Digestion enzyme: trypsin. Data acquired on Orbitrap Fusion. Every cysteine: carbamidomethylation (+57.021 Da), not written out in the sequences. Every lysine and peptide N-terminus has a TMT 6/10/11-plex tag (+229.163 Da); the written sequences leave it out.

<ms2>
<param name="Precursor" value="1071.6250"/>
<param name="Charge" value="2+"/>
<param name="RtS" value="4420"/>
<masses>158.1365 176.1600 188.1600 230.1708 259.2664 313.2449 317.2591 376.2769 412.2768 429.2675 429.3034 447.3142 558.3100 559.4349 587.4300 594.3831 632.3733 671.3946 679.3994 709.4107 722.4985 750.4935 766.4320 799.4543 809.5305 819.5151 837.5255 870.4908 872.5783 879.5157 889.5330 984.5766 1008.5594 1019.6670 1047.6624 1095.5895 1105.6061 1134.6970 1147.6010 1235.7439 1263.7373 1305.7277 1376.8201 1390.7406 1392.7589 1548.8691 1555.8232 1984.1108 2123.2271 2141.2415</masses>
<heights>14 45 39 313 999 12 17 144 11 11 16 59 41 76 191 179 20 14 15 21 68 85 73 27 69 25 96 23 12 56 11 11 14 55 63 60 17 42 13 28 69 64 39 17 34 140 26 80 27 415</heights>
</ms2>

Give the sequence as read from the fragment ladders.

A precursor at m/z 1071.6250 with charge 2+ means a neutral mass of 2141.235 Da.

y series read C-terminus first; origin at water plus a proton (19.018):
y1 376.2769: +357.2591 = K(+229.16)
y2 447.3142: +71.0373 = A
y3 594.3831: +147.0689 = F
y4 709.4107: +115.0276 = D
y5 766.4320: +57.0213 = G
y6 879.5157: +113.0837 = L/I
y7 1008.5594: +129.0437 = E
y8 1095.5895: +87.0301 = S
y10 1305.7277: +210.1382 = a gap that may be L/I + P (this step gives no order)
y11 1392.7589: +87.0312 = S
y12 1555.8232: +163.0643 = Y
Delta (MH+ - last y): 586.42 = K(+229.16) with the terminal +229.16

b ions in order from the N-terminus, measured from a proton (1.007):
b1 587.4300: +586.4227 = K(+229.16) with the terminal +229.16
b2 750.4935: +163.0635 = Y
b3 837.5255: +87.0320 = S
b5 1047.6624: +210.1369 = a gap that may be L/I + P (this step gives no order)
b6 1134.6970: +87.0346 = S
b7 1263.7373: +129.0403 = E
b8 1376.8201: +113.0828 = L/I
b10 1548.8691: +172.0490 = a gap that may be D + G (this step gives no order)
Step from the final b ion to the whole peptide (MH+ - H2O): 575.36 = an open gap

Together the steps give KYS[gap 210.1369]SELGDFAK, with each open stretch written as its mass. Each L may be isoleucine.

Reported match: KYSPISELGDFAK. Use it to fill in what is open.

- PI: calculated 210.137, observed 210.1369
Its calculated mass is 2141.234 Da, and the precursor gives 2141.235.

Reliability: very strong, 99%
Labelled peaks: 230.1708 = intact tag, 587.4300 = b1, 594.3831 = y3, 376.2769 = y1, 1548.8691 = b10, 837.5255 = b3, 750.4935 = b2, 559.4349 = a1, 766.4320 = y5, 1263.7373 = b7, 809.5305 = a3, 722.4985 = a2, 1305.7277 = y10, 1047.6624 = b5, 1095.5895 = y8, 447.3142 = y2, 879.5157 = y6, 1019.6670 = a5, 1134.6970 = b6, 1376.8201 = b8, 1392.7589 = y11, 1235.7439 = a7, 1555.8232 = y12, 819.5151 = b3-H2O, 709.4107 = y4, 632.3733 = b7 2+, 429.3034 = y2-H2O, 1008.5594 = y7